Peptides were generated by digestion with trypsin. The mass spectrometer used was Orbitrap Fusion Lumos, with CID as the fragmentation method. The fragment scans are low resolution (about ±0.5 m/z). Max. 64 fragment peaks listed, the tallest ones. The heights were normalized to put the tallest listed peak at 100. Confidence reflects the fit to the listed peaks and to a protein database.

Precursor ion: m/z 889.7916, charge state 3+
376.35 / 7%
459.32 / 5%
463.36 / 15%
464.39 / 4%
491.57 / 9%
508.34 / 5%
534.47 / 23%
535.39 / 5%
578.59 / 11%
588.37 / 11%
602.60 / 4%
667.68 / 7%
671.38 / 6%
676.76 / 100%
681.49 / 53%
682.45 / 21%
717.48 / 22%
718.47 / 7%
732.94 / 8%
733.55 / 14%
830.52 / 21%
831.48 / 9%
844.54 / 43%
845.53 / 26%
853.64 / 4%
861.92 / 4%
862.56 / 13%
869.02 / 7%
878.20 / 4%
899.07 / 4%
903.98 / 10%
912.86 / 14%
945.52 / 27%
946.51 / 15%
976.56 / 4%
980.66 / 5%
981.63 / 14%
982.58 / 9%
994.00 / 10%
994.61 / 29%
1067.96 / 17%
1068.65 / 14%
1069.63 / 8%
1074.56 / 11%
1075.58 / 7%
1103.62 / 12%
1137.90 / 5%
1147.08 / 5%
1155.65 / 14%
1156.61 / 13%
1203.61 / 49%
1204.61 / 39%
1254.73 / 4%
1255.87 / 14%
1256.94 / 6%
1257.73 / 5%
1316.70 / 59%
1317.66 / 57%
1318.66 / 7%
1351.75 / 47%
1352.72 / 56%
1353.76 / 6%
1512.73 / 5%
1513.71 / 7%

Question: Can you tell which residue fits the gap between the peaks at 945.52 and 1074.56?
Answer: The separation is 129.04, consistent with glutamate (E) at residue mass 129.04.

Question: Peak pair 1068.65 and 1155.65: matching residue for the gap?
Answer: The spacing comes out at 87.00. That corresponds to serine (S), residue mass 87.03.

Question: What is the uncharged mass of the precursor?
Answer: Mass (neutral) 2666.353 Da, computed as (m/z − 1.00728) × 3.

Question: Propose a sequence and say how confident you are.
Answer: [+229.1629]-SAAEELDEEIPVSSHYFASK[+229.1629]
Match confidence: 99%

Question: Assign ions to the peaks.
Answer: 676.76 -> y10++ | 1316.70 -> b10 | 1317.66 -> b10 13C | 681.49 -> y4 | 1203.61 -> b9 | 1351.75 -> y10 | 844.54 -> y5 | 1204.61 -> b9 13C | 945.52 -> b7 | 845.53 -> y5 13C | 534.47 -> y3 | 717.48 -> b5 | 830.52 -> b6 | 682.45 -> y4 13C | 1067.96 -> b17++ | 463.36 -> y2 | 946.51 -> b7 13C | 1068.65 -> y7 | 981.63 -> y6 | 1155.65 -> y8 | 912.86 -> b15++ | 1156.61 -> y8 13C | 1074.56 -> b8 | 578.59 -> y8++ | 588.37 -> b4 | 994.00 -> b16++ | 831.48 -> b6 13C | 982.58 -> y6 13C | 491.57 -> y6++ | 1069.63 -> y7 13C | 732.94 -> y11++ | 376.35 -> y1 | 1075.58 -> b8 13C | 718.47 -> b5 13C | 1512.73 -> b12 | 459.32 -> b3 | 535.39 -> y3 13C | 1254.73 -> y9 | 861.92 -> y13++ | 464.39 -> y2 13C

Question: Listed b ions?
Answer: b3, b4, b5, b6, b7, b8, b9, b10, b12, b15, b16 and b17.

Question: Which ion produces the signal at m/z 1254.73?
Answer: At m/z 1254.73 the ion is y9, which denotes the last 9 residues (VSSHYFASK), charge 1+.

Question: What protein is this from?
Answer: RecQ-like DNA helicase BLM (BLM, P54132), residues 1310 to 1329.